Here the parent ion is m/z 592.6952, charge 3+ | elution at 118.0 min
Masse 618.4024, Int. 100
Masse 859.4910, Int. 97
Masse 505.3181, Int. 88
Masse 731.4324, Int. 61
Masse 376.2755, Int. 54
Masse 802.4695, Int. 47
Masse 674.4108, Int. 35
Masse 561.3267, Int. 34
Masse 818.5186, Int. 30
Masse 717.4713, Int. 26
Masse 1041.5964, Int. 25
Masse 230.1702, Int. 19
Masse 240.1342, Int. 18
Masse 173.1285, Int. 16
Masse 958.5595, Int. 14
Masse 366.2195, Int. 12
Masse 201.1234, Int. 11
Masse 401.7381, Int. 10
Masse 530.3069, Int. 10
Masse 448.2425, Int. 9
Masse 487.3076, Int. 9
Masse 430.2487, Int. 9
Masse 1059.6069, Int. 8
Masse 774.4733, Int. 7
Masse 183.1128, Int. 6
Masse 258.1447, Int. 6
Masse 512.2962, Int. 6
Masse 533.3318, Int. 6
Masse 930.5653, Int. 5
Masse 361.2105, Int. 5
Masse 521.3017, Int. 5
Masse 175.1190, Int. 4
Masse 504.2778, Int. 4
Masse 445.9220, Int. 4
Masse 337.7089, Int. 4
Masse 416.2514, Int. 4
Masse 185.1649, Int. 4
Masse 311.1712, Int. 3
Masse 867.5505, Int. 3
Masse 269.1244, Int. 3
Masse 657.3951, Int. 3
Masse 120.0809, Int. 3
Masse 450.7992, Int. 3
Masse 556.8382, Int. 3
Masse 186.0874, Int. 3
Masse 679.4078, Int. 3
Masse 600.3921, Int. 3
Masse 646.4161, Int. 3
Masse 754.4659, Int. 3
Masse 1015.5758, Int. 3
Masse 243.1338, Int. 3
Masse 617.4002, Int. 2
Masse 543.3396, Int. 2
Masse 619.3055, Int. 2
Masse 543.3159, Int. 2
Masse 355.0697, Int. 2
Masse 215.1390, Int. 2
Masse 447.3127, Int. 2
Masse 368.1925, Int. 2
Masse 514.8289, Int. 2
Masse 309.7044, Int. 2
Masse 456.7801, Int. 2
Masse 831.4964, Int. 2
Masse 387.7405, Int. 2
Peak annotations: 376.2755 is y1 +K[TMT6plex], 505.3181 is y2 +E, 618.4024 is y3 +L, 309.7044 is y3^2+, 717.4713 is y4 +V, 818.5186 is y5 +T, 361.2105 is b1 +[TMT6plex]-M, 448.2425 is b2 +S, 561.3267 is b3 +L, 674.4108 is b4 +L, 731.4324 is b5 +G, 802.4695 is b6 +A, 859.4910 is b7 +G, 958.5595 is b8 +V, 1059.6069 is b9 +T, 487.3076 is y2-H2O, 600.3921 is y3-H2O, 543.3159 is b3-H2O, 1041.5964 is b9-H2O, 533.3318 is a3, 646.4161 is a4, 774.4733 is a6, 831.4964 is a7, 930.5653 is a8, 173.1285 is int SL-CO, 183.1128 is int SL-H2O, 186.0874 is int GAG, 201.1234 is int SL, 215.1390 is int LE-CO, 240.1342 is int GVT-H2O, 243.1338 is int LE, 258.1447 is int GVT, 230.1702 is intact tag
First choice: [TMT6plex]-MSLLGAGVTVLEK[TMT6plex]
How sure: 0.99
PTMs: a TMT 6/10/11-plex tag on the N-terminus and a TMT 6/10/11-plex tag on K13; Theoretical neutral mass: 1775.0632 Da; Bond coverage: 12 of 12; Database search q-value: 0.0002; Protein: ATP-dependent (S)-NAD(P)H-hydrate dehydratase (Naxd, Q9VVW8); Position in protein: 186-198; Species: Drosophila melanogaster; Measured neutral mass: 1775.064 Da; Order taken from the database: none

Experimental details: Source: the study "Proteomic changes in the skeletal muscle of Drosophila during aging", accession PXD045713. The sample material stems from Drosophila melanogaster. Experimental condition: run type: fraction series; strain: w1118; material: thorax (skeletal muscle), male; mixed conditions: age 1 week and 8 weeks; fraction: 14. Protein digestion was performed with trypsin. Note that the data were acquired on Orbitrap Fusion with HCD fragmentation.